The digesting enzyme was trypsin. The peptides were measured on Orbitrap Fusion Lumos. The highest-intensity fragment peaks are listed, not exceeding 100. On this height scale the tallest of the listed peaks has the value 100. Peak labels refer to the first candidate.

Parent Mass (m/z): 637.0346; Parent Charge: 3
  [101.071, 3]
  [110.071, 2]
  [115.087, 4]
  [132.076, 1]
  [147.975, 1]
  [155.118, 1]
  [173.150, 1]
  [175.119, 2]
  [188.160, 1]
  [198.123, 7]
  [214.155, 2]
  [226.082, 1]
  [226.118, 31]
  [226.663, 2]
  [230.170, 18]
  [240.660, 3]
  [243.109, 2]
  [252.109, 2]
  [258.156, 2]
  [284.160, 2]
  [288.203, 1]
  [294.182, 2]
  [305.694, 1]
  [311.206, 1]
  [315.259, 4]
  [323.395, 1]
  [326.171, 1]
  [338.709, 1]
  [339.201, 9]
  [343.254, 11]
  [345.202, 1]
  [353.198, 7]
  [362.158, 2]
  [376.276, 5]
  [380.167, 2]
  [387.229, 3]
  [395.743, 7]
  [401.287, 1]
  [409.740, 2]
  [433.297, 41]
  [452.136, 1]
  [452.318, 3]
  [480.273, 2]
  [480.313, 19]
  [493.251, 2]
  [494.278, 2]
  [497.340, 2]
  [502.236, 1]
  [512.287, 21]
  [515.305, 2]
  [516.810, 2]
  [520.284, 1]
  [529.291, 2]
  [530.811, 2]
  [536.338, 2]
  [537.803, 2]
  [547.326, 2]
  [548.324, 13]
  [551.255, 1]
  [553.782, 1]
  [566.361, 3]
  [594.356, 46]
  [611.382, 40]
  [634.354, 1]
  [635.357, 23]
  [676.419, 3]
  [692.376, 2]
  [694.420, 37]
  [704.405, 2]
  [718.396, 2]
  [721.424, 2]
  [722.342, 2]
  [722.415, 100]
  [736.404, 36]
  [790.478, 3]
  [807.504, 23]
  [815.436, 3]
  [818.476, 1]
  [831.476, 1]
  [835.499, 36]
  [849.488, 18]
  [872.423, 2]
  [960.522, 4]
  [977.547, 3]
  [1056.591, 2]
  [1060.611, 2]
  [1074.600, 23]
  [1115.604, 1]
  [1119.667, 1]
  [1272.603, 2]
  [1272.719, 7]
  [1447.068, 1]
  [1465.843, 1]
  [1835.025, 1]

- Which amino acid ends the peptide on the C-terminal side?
  Lysine (K)

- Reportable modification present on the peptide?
  Yes, the following: a TMT 6/10/11-plex tag on the N-terminus and a TMT 6/10/11-plex tag on K13.

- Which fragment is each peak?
  376.276 (y1) | 433.297 (y2) | 548.324 (y3) | 635.357 (y4) | 736.404 (y5) | 849.488 (y6) | 977.547 (y7) | 1074.600 (y8) | 537.803 (y8++) | 343.254 (b1) | 480.313 (b2) | 240.660 (b2++) | 594.356 (b3) | 722.415 (b4) | 835.499 (b5) | 1060.611 (b7) | 530.811 (b7++) | 718.396 (y5-H2O) | 831.476 (y6-H2O) | 960.522 (y7-NH3) | 480.273 (y7-H2O++) | 1056.591 (y8-H2O) | 529.291 (y8-NH3++) | 704.405 (b4-H2O) | 353.198 (b4-NH3++) | 818.476 (b5-NH3) | 409.740 (b5-NH3++) | 315.259 (a1) | 452.318 (a2) | 566.361 (a3) | 694.420 (a4) | 807.504 (a5) | 198.123 (internal-PQ-CO) | 226.118 (internal-PQ) | 243.109 (internal-NQ) | 252.109 (internal-HN) | 339.201 (internal-QIP) | 380.167 (internal-HNQ) | 493.251 (internal-HNQI) | 101.071 (immonium Q) | 110.071 (immonium H) | 230.170 (tag ion)

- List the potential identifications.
  [+229.1629]-IHNQIPQITSDGK[+229.1629]
Reliability: 0.99

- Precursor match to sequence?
  Calculated m/z: 637.0351; error: -0.8 ppm.

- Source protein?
  ATP-dependent RNA helicase (DDX1, A0A8C0NB32), residues 387 to 399.

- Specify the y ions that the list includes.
  y1, y2, y3, y4, y5, y6, y7 and y8.